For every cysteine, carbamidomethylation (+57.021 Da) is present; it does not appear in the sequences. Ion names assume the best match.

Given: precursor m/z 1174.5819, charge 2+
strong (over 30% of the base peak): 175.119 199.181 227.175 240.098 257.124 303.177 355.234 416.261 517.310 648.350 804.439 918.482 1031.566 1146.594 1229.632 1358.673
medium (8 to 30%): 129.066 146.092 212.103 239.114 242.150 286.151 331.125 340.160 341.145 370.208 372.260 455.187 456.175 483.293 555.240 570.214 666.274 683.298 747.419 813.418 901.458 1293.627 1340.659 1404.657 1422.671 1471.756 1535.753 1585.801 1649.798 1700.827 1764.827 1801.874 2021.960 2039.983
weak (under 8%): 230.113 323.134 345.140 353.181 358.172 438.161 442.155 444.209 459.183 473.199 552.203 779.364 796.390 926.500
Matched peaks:
y_1: 175.119
a_2: 199.181
QT-H2O internal: 212.103
b_2: 227.175
QT internal: 230.113
LQ internal: 242.150
QQ internal: 257.124
y_2-NH3: 286.151
y_2: 303.177
TDN internal: 331.125
QQT-H2O internal: 340.160
QTD internal: 345.140
b_3: 355.234
QQT internal: 358.172
LQQ internal: 370.208
y_3: 416.261
TDNL internal: 444.209
QTDN internal: 459.183
QQTD internal: 473.199
b_4: 483.293
y_4: 517.310
y_5: 648.350
y_6: 747.419
b_7-NH3: 796.390
y_7: 804.439
b_7: 813.418
y_8-NH3: 901.458
y_8: 918.482
b_8: 926.500
y_9: 1031.566
y_10: 1146.594
y_11-CH4SO: 1229.632
y_11: 1293.627
y_12-CH4SO: 1358.673
y_12-H2O: 1404.657
y_12: 1422.671
y_13-CH4SO: 1471.756
y_13: 1535.753
y_14-CH4SO: 1585.801
y_14: 1649.798
b_15: 1700.827
y_15: 1764.827
y_16-CH4SO: 1801.874
Sequence: ILQQTDNLEM[Oxidation]DLNGVMTLQR
P(correct): 0.99
Modifications: oxidation on M10 | Chemical formula: C97H166N28O35S2 | Calculated monoisotopic mass: 2347.1512 Da | Error: -0.8 ppm | Intensity explained: 82% | Observed mass: 2347.149 Da

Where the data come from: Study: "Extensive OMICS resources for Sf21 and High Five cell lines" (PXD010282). The study covers Spodoptera frugiperda and Trichoplusia ni. Sample conditions: strain: Sf21; material: cells; extract: tryptic peptides, high pH reversed-phase prefractionated; method: MaxQuant Andromeda peak list, HCD FTMS. Digest: trypsin. Where isotope peaks gave a fragment's charge, it was converted to its singly charged m/z.